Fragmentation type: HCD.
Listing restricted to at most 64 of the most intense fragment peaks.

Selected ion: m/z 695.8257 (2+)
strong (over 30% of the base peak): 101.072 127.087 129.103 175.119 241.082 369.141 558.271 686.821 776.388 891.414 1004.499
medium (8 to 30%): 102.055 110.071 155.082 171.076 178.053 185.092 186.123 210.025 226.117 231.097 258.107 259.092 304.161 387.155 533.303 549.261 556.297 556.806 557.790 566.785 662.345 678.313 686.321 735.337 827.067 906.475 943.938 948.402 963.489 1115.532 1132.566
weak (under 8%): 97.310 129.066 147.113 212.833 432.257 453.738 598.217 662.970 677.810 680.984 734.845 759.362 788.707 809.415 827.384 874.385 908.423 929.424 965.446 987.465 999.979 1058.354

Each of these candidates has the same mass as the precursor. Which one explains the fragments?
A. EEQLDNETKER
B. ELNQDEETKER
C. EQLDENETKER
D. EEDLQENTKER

Answer A: EEQLDNETKER.

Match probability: 0.99
Fragment ions: Q immonium = 101.072; a1 = 102.055; y1 = 175.119; a2 = 231.097; b2-18 = 241.082; int(EQ) = 258.107; b2 = 259.092; y2 = 304.161; b3-18 = 369.141; b3 = 387.155; y3 = 432.257; y4 = 533.303; y9-17(2+) = 558.271; y9(2+) = 566.785; y5 = 662.345; precursor-18(2+) = 686.821; y6-17 = 759.362; y6 = 776.388; y7-17 = 874.385; y7 = 891.414; y8-17 = 987.465; y8 = 1004.499; y9-17 = 1115.532; y9 = 1132.566